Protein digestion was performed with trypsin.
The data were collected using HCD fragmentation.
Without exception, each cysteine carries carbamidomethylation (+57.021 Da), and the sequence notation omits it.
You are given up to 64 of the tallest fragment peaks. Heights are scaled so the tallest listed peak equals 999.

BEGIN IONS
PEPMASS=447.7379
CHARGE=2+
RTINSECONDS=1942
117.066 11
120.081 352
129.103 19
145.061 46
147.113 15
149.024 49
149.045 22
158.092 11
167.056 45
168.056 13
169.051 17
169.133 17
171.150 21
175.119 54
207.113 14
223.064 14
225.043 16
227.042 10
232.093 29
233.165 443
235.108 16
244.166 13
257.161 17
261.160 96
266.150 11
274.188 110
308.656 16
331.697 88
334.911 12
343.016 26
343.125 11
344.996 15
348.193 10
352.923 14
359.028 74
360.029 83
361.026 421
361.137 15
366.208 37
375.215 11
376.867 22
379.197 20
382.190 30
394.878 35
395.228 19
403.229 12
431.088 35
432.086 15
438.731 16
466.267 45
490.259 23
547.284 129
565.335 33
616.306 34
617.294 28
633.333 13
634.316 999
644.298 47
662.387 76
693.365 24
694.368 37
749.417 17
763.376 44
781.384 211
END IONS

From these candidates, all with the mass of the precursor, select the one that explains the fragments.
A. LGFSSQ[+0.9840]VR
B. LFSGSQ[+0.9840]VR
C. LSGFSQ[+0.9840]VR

Option B: LFSGSQ[+0.9840]VR. Ion matches (b and y): 5 for A, 9 for B and 5 for C.

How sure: 99%
Fragment ions: 634.316 (y6), 233.165 (a2), 120.081 (imm F), 781.384 (y7), 547.284 (y5), 274.188 (y2), 261.160 (b2), 175.119 (y1), 145.061 (internal SG), 763.376 (y7-H2O), 616.306 (y6-H2O), 382.190 (y7-H2O++), 232.093 (internal SGS), 617.294 (y6-NH3), 490.259 (y4), 257.161 (y2-NH3), 235.108 (internal FS), 438.731 (p-H2O++), 308.656 (y6-H2O++), 361.137 (internal SGSQ[+0.9840]), 207.113 (internal FS-CO), 403.229 (y3), 158.092 (y1-NH3), 117.066 (internal SG-CO), 348.193 (b3)